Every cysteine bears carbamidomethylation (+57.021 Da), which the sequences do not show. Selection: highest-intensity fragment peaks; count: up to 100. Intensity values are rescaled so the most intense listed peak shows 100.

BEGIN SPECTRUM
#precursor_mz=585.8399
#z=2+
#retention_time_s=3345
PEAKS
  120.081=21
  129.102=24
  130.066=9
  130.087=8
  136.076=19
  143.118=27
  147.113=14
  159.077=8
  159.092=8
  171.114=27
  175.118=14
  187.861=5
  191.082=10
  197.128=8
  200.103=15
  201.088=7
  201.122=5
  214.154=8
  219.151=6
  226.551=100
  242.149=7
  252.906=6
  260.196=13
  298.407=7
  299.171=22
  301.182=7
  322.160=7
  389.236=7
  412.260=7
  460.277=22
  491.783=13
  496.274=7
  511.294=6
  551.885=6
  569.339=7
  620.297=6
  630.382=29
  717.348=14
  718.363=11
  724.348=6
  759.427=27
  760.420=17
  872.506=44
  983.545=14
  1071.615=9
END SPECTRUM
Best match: VAQLEGIAELK - near certain
Modified residues: none; Mass error: -0.3 ppm; Protein: Cobalamin-independent methionine synthase MetE C-terminal/archaeal domain-containing protein (FOMPIDRAFT_1022060, S8EFN1); Measured neutral mass: 1169.665 Da; Order not shown by the fragments: G6-I7
Peak annotations:
y_1-H2O 129.102
y_1-NH3 130.087
a_2 143.118
y_1 147.113
b_2 171.114
internal-AQ 200.103
internal-AE 201.088
internal-QL-CO 214.154
internal-QL 242.149
y_2 260.196
b_3 299.171
y_3 389.236
b_4 412.260
y_4 460.277
y_9-H2O++ 491.783
y_6 630.382
y_7 759.427
y_8 872.506
y_9-NH3 983.545
y_10 1071.615

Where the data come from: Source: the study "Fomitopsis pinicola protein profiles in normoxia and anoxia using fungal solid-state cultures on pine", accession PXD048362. The sample originates from Fomitopsis pinicola. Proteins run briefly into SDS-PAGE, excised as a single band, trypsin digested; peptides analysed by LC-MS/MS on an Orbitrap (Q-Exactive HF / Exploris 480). Peptides were produced with trypsin as the protease. Acquisition instrument: Orbitrap Exploris 480.